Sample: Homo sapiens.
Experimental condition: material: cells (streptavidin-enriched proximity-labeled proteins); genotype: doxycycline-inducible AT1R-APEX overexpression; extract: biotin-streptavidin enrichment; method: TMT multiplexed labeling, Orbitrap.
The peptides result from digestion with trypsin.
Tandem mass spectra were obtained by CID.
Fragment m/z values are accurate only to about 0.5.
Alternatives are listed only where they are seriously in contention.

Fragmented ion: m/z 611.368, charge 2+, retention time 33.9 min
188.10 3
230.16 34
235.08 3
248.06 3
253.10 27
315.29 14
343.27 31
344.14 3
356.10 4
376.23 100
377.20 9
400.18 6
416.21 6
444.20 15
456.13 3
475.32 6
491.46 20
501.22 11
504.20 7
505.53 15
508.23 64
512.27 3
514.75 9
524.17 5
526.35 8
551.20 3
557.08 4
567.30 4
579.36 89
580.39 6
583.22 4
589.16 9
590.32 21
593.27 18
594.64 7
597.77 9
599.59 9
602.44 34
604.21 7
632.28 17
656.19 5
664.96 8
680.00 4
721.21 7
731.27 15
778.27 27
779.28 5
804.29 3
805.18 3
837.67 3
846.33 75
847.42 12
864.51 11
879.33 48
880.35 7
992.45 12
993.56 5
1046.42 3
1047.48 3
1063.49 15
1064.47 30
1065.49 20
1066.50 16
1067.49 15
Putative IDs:
- [+229.1629]-LTGMVDK[+229.1629]: 99%
Modifications: a TMT 6/10/11-plex tag on the N-terminus and a TMT 6/10/11-plex tag on K7; Measured neutral mass: 1220.721 Da; Peptide ends: one end was not made by the enzyme; Order taken from the database: none
Peak labels:
a1: 315.29
b1: 343.27
y1: 376.23
y1 isotope: 377.20
a2: 416.21
b2: 444.20
y2: 491.46
b3: 501.22
y3: 590.32
p-H2O^2+: 602.44
b4: 632.28
y4: 721.21
b5: 731.27
y5: 778.27
y5 isotope: 779.28
b6: 846.33
b6 isotope: 847.42
y6: 879.33
y6 isotope: 880.35